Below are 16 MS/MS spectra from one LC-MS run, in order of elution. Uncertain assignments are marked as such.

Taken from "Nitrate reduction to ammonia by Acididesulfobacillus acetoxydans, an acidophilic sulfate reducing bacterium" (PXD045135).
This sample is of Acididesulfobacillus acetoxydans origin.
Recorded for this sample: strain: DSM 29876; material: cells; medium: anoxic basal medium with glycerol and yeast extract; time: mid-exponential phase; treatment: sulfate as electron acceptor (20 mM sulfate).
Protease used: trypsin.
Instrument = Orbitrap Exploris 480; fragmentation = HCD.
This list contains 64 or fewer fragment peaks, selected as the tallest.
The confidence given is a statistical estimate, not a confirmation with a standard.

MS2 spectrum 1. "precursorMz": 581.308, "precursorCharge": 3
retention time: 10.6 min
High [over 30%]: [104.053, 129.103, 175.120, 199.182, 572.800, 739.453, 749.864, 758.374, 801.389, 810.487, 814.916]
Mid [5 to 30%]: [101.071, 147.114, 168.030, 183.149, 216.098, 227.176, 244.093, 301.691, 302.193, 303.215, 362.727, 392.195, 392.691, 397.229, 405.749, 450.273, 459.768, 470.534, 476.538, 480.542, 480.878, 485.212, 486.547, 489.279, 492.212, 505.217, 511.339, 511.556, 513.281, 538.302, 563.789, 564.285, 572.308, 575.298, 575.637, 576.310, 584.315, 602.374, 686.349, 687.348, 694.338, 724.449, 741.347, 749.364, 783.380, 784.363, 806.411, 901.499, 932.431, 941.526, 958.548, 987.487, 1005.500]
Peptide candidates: {"LLQRVEAMN(-17.03)QSGEKR": 0.45, "LLQRVEAMNQ(-17.03)SGEKR": 0.30, "other": 0.25}
These differ only in where the modification sits.
Fragment ions (first sequence): 101.07 immonium Q; 104.05 immonium M; 175.12 y1; 199.18 a2; 216.10 int. QS; 227.18 b2; 303.22 y2; 392.20 y7-18(2+); 392.69 y7-17(2+); 397.23 b7-17(2+); 405.75 b7(2+); 489.28 y4; 511.34 b4; 513.28 int. QRVE; 575.30 precursor-18(3+); 575.64 precursor-17(3+); 576.31 y5; 687.35 y6-17; 694.34 y12(2+); 739.45 b6; 749.36 y13-18(2+); 749.86 y13-17(2+); 758.37 y13(2+); 783.38 y7-18; 784.36 y7-17; 801.39 y7; 806.41 y14-17(2+); 810.49 b7; 814.92 y14(2+); 932.43 y8; 941.53 b8

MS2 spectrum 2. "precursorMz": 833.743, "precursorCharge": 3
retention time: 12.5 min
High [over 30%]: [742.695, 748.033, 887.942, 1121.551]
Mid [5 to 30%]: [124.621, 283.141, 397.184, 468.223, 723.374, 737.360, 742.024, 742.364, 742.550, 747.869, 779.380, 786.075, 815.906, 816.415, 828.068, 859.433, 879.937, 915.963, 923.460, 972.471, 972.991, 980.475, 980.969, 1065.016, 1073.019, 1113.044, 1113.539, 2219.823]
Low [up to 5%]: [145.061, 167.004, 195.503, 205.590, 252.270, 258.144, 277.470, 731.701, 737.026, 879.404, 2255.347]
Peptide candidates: {"SGIPGQNAGSGQGSGGP(+15.99)GFTGRAPVNR": 0.30, "other": 0.70}
Fragment ions: 145.06 b2; 258.14 b3; 283.14 int. PGQ; 397.18 int. PGQN; 468.22 int. PGQNA; 723.37 y15(2+); 748.03 y24(3+); 815.91 y17(2+); 816.42 y17(2+) iso1; 828.07 precursor-17(3+); 859.43 y18(2+); 887.94 y19(2+); 923.46 y20(2+); 972.47 b22(2+); 980.48 y21(2+); 980.97 y21(2+) iso1; 1073.02 y23(2+); 1113.04 y24-17(2+); 1121.55 y24(2+)

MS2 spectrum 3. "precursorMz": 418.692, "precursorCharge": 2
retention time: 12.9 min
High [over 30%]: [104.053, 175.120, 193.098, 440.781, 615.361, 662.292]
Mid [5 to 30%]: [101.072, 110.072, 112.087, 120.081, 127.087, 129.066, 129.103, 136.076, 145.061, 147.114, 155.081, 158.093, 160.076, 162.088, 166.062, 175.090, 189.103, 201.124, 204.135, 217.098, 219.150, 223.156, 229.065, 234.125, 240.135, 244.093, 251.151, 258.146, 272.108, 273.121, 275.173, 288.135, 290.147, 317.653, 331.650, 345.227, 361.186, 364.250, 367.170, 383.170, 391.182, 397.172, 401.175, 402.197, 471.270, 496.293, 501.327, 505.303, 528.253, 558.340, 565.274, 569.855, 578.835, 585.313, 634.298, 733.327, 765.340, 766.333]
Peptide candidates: {"AMS(-18.01)FGADR": 0.90}
Fragment ions: 104.05 immonium M; 112.09 immonium R-17; 120.08 immonium F; 158.09 y1-17; 175.09 a2; 175.12 y1; 244.09 int. GAD; 272.11 b3; 273.12 y2-17; 290.15 y2; 317.65 y6(2+); 361.19 y3; 383.17 y7(2+); 401.18 y4-17; 565.27 y5; 634.30 y6; 765.34 y7

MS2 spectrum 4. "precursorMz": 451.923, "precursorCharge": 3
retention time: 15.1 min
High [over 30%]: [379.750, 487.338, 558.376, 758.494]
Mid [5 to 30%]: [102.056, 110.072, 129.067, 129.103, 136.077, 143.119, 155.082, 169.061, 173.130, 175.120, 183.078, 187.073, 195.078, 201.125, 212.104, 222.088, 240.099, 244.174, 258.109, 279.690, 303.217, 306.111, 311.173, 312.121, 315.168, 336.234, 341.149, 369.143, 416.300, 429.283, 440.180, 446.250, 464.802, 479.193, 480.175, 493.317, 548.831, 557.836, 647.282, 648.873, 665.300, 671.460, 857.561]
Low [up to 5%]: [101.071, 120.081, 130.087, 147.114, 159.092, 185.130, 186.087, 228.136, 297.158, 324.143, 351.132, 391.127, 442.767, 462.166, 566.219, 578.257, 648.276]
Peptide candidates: {"GQ(-17.03)AEGAVSIAAIKR": 0.65, "other": 0.35}
Fragment ions: 101.07 int. GA-28; 102.06 immonium E; 129.07 int. GA; 155.08 int. Q(-17.03)A-28; 169.06 b2; 173.13 int. SI-28; 175.12 y1; 183.08 int. Q(-17.03)A; 185.13 int. IA; 187.07 int. EG; 201.13 int. SI; 212.10 a3; 222.09 b3-18; 228.14 int. GAV; 240.10 b3; 244.17 y4(2+); 258.11 int. AEG; 279.69 y5(2+); 303.22 y2; 312.12 int. Q(-17.03)AE; 315.17 int. GAVS; 336.23 y6(2+); 341.15 a4; 351.13 b4-18; 369.14 b4; 379.75 y7(2+); 416.30 y3; 429.28 y8(2+); 446.25 precursor-17(3+); 464.80 y9(2+); 479.19 b6-18; 480.18 b6-17; 487.34 y4; 493.32 y10(2+); 548.83 y11-18(2+); 557.84 y11(2+); 558.38 y5; 578.26 b7-18; 648.87 y13(2+); 665.30 b8-18; 671.46 y6; 758.49 y7; 857.56 y8

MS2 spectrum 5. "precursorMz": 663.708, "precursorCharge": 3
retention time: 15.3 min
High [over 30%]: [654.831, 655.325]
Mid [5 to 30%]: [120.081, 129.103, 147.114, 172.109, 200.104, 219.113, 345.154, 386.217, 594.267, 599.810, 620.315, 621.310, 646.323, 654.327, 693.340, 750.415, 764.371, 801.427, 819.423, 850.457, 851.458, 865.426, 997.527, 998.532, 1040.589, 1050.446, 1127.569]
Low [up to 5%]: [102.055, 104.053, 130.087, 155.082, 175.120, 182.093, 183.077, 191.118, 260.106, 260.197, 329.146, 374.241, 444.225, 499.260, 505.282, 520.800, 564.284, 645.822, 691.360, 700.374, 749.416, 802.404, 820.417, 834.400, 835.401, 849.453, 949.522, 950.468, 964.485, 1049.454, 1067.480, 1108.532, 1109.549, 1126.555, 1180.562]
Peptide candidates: {"NPIGRNPVTPW(+15.99)GKPALGAK": 0.35, "other": 0.65}
Fragment ions: 129.10 y1-18; 130.09 y1-17; 147.11 y1; 520.80 y10(2+); 749.42 b7; 801.43 b15(2+); 849.45 b16-17(2+); 949.52 b9; 1040.59 y10

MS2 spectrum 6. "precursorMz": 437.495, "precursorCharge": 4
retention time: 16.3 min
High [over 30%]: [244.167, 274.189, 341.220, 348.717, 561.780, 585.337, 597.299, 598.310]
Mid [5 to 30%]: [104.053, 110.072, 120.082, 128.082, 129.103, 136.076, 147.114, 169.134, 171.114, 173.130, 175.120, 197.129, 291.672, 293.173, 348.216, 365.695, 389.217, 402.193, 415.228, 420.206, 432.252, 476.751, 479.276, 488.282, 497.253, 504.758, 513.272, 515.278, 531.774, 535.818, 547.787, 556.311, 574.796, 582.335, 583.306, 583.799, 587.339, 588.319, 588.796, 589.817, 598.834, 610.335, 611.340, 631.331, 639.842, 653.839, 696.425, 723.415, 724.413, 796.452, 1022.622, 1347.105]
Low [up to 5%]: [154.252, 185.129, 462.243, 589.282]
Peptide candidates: {"MNRLLGEHGNALVPPK isolated at M+1": 0.99}
Fragment ions: 104.05 immonium M; 110.07 immonium H; 129.10 y1-18; 147.11 y1; 171.11 y3(2+); 244.17 y2; 341.22 y3; 402.19 b3; 504.76 b9(2+); 515.28 b4; 561.78 b10(2+); 597.30 b11(2+); 611.34 b5-17; 653.84 b12(2+)

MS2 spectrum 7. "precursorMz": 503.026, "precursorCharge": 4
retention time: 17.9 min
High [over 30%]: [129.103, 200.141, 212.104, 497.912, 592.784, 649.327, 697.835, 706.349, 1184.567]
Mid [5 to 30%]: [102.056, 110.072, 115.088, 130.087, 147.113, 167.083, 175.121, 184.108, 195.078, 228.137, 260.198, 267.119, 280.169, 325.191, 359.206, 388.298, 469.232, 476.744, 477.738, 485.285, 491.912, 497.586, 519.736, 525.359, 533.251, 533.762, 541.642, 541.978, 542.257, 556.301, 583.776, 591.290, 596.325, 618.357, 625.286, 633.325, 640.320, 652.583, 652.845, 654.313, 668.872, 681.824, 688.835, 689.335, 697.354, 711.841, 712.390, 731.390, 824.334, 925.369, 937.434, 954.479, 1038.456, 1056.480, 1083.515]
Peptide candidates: {"KETGSGLTQRLELGT(-18.01)PPSR": 0.30, "SLIENNYVYIAQPPLFK": 0.10, "KETGSGLTQRLE(-18.01)LGTPPSR": 0.05, "other": 0.55}
Fragment ions (first sequence): 102.06 immonium E; 175.12 y1; 359.21 y3; 542.26 b6-18; 596.33 y6; 618.36 y11(2+); 668.87 y12(2+)

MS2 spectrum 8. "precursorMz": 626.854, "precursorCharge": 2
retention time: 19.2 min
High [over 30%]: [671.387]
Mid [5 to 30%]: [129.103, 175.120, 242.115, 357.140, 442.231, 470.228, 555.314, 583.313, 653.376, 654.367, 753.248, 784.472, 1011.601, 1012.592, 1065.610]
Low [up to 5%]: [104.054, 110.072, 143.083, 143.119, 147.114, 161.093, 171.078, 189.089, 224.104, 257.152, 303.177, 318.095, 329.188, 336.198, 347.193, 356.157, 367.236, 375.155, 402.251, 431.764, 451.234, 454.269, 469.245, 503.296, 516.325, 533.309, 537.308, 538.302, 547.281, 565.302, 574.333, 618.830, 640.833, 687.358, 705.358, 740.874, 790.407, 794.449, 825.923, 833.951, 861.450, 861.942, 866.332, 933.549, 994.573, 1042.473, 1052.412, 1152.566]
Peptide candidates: {"T(-18.01)SANLLPATVQR": 0.55, "TS(-18.01)ANLLPATVQR": 0.35, "other": 0.10}
These differ only in where the modification sits.
Fragment ions (first sequence): 143.08 a2; 171.08 b2; 175.12 y1; 224.10 b3-18; 242.12 b3; 303.18 y2; 336.20 y6(2+); 356.16 b4; 402.25 y3; 451.23 b5-18; 469.25 b5; 503.30 y4; 533.31 y10-17(2+); 565.30 b6-17; 574.33 y5; 653.38 y6-18; 654.37 y6-17; 671.39 y6; 784.47 y7; 994.57 y9-17; 1011.60 y9; 1065.61 y10-17

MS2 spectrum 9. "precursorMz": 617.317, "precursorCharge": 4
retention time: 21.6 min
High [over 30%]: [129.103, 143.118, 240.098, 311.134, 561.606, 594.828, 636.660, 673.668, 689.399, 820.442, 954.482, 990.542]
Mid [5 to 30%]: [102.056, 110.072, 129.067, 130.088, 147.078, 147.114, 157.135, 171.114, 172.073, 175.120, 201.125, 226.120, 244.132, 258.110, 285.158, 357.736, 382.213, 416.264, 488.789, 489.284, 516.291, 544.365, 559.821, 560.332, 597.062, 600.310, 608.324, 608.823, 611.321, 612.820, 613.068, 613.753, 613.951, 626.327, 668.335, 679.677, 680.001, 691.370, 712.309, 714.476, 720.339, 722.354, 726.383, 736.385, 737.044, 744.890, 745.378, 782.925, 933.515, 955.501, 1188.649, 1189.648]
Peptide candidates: {"EQAVEPANHHYPDFDGLKQLR isolated at M+2": 0.90}
Fragment ions: 102.06 a1; 110.07 immonium H; 175.12 y1; 240.10 b2-18; 258.11 b2; 311.13 b3-18; 357.74 y6(2+); 416.26 y3; 488.79 y8(2+); 544.37 y4; 594.83 y10(2+); 636.66 y16(3+); 679.68 y17(3+); 714.48 y6; 736.39 y19(3+); 744.89 y12(2+); 954.48 y16(2+); 1188.65 y10; 1189.65 y10 iso1

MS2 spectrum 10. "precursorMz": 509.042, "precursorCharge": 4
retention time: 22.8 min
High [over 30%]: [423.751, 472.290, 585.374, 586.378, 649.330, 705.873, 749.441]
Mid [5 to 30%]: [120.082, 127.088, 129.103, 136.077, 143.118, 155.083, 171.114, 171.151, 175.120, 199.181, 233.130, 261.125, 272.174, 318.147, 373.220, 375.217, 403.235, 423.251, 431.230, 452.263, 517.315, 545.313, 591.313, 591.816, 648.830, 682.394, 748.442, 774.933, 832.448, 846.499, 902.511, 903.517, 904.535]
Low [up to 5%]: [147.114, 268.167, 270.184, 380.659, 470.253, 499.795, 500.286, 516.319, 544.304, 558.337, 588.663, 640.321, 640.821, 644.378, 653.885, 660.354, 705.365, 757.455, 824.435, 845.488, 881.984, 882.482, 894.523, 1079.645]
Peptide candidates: {"VAVVDGQGGGIGKHIVEQLR isolated at M+1": 0.90}
Fragment ions: 143.12 a2; 171.11 b2; 175.12 y1; 270.18 b3; 545.31 y4; 644.38 y5; 653.89 y12(2+); 682.39 y13(2+); 757.46 y6; 774.93 y15(2+); 832.45 y16(2+); 881.98 y17(2+); 882.48 y17(2+) iso1; 894.52 y7; 1079.65 y9

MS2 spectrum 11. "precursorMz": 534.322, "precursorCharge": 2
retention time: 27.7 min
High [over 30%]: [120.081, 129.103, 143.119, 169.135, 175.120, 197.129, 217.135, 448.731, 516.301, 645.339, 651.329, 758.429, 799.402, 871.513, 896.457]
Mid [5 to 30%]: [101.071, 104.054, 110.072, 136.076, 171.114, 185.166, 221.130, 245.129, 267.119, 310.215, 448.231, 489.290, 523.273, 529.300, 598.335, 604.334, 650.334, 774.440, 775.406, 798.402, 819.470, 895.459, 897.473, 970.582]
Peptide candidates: {"PVILEPIMR": 0.99}
Fragment ions: 104.05 immonium M; 169.14 a2; 175.12 y1; 197.13 b2; 310.22 b3; 516.30 y4; 645.34 y5; 758.43 y6; 871.51 y7; 970.58 y8

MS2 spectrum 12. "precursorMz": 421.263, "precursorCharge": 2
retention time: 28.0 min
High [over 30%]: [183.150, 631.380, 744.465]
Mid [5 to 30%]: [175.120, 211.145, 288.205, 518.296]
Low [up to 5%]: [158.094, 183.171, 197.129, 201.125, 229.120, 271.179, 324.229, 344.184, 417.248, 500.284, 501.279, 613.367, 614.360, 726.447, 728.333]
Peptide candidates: {"PILTELR": 0.99}
Fragment ions: 158.09 y1-17; 175.12 y1; 183.15 a2; 211.15 b2; 271.18 y2-17; 288.21 y2; 324.23 b3; 344.18 int. LTE; 417.25 y3; 500.28 y4-18; 518.30 y4; 613.37 y5-18; 614.36 y5-17; 631.38 y5; 744.47 y6

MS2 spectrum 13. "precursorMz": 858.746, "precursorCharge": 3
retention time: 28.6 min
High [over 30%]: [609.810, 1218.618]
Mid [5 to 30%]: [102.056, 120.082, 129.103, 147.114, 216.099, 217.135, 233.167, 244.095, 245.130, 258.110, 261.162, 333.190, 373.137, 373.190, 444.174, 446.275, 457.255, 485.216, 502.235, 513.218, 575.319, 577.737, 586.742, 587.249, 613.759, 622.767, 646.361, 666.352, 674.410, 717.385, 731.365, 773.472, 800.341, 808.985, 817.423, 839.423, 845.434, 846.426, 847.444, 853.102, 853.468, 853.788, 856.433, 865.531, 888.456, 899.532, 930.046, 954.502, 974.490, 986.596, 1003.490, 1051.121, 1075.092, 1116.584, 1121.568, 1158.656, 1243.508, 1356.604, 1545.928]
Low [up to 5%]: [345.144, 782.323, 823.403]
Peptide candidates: {"M(+15.99)VHTPW(+31.99)NEEAIPFQEAAEIGTR": 0.80, "MVH(+15.99)TPW(+31.99)NEEAIPFQEAAEIGTR": 0.05, "other": 0.15}
These differ only in where the modification sits.
Fragment ions (first sequence): 102.06 immonium E; 120.08 immonium F; 216.10 int. NE-28; 217.14 int. PF-28; 244.10 int. NE; 245.13 int. PF; 258.11 int. QE; 333.19 y3; 373.14 int. NEE; 373.19 int. PFQ; 444.17 int. NEEA; 446.28 y4; 485.22 b4; 502.24 int. PFQE; 513.22 b8-18(2+); 575.32 y5; 577.74 b9-18(2+); 586.74 b9(2+); 587.25 b9(2+) iso1; 609.81 y11(2+); 646.36 y6; 666.35 y12(2+); 717.39 y7; 782.32 b6-18; 800.34 b6; 846.43 y8; 974.49 y9; 1121.57 y10; 1218.62 y11; 1243.51 b10; 1356.60 b11

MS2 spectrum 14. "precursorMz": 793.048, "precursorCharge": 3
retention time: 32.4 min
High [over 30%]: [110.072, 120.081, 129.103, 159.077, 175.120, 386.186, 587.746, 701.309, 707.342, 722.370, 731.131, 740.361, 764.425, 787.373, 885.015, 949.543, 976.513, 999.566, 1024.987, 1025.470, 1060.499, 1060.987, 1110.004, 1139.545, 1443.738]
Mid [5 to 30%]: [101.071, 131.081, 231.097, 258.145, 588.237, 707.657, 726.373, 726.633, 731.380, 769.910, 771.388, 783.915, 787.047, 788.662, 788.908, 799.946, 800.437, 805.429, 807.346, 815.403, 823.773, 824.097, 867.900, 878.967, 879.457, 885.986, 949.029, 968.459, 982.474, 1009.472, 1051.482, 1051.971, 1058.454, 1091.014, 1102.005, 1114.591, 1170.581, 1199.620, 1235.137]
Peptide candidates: {"SAVANAEHNLELNPDELFVTR plus a calcium ion in place of two protons (+37.947 Da), site not determined": 0.90}
Fragment ions: 110.07 immonium H; 120.08 immonium F; 131.08 a2; 159.08 b2; 175.12 y1; 258.15 b3; 587.75 b11(2+); 701.31 b13(2+); 764.43 y6; 787.05 precursor-18(3+); 787.37 precursor-17(3+); 807.35 b15(2+); 867.90 y14(2+); 879.46 y7; 976.51 y8; 1024.99 y17(2+); 1051.48 b19(2+); 1051.97 y18-17(2+); 1060.50 y18(2+); 1102.01 b20(2+)

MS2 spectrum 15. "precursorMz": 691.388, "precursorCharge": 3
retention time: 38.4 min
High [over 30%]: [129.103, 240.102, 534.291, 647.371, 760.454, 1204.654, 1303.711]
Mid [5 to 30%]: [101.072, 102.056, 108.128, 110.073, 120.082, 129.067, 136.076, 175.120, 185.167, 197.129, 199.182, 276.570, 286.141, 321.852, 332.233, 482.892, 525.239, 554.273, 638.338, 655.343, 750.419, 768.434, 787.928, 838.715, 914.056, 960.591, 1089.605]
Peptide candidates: {"QQLGDLIVDESIILSDGKK isolated at M+1": 0.99}
Fragment ions: 101.07 a1; 102.06 immonium E; 129.10 y1-18; 240.10 b2-17; 286.14 int. LGD; 332.23 y3; 525.24 b5-17; 534.29 y5; 647.37 y6; 655.34 b6; 750.42 b7-18; 760.45 y7; 768.43 b7; 960.59 y9; 1089.61 y10; 1204.65 y11; 1303.71 y12

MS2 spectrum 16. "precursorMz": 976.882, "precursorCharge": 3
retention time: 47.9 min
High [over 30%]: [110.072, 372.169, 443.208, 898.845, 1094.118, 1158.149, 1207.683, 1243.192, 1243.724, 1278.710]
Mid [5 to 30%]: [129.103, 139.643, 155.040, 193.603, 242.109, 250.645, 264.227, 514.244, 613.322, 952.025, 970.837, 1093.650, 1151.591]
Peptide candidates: {"AYHAAVEALVQAIAPWRPELIVGPEAR isolated at M+1": 0.60, "other": 0.40}
Fragment ions: 110.07 immonium H; 372.17 b3; 443.21 b4; 514.24 b5; 952.03 y17(2+); 1158.15 y21(2+); 1207.68 y22(2+); 1243.19 y23(2+); 1278.71 y24(2+)